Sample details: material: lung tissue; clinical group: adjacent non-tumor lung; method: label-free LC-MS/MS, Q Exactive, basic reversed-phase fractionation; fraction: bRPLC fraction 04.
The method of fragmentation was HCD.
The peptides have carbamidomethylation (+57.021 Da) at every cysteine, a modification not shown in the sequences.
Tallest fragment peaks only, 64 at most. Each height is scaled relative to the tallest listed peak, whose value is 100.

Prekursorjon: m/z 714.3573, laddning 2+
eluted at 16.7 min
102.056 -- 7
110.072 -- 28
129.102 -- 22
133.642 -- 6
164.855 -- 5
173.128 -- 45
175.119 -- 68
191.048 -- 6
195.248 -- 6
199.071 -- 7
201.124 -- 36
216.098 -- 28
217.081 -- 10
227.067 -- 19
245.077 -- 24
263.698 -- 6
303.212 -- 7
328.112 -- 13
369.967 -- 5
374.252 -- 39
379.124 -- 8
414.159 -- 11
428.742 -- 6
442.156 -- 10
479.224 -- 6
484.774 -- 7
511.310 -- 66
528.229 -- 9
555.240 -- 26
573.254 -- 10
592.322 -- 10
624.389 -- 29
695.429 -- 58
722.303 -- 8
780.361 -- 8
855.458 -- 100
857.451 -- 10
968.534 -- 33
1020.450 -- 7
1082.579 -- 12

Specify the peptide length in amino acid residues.
Number of residues: 12.

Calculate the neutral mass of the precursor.
Result 1426.700 Da; calc: (m/z − 1.00728) × 2.

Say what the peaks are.
175.119 y1 +R
303.212 y2 +K
374.252 y3 +A
511.310 y4 +H
624.389 y5 +I
695.429 y6 +A
855.458 y7 +C
968.534 y8 +L
484.774 y8++
1082.579 y9 +N
592.322 y10++ +T
245.077 b2 +ED
573.254 b5 +TNL
227.067 b2-H2O
328.112 b3-H2O
442.156 b4-H2O
555.240 b5-H2O
102.056 a1
217.081 a2
216.098 TN internal
110.072 immonium H

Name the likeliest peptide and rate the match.
EDTNLCAIHAKR
ID confidence: almost certain, 99%

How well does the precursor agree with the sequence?
The error is +0.9 ppm, given a calculated m/z of 714.3566.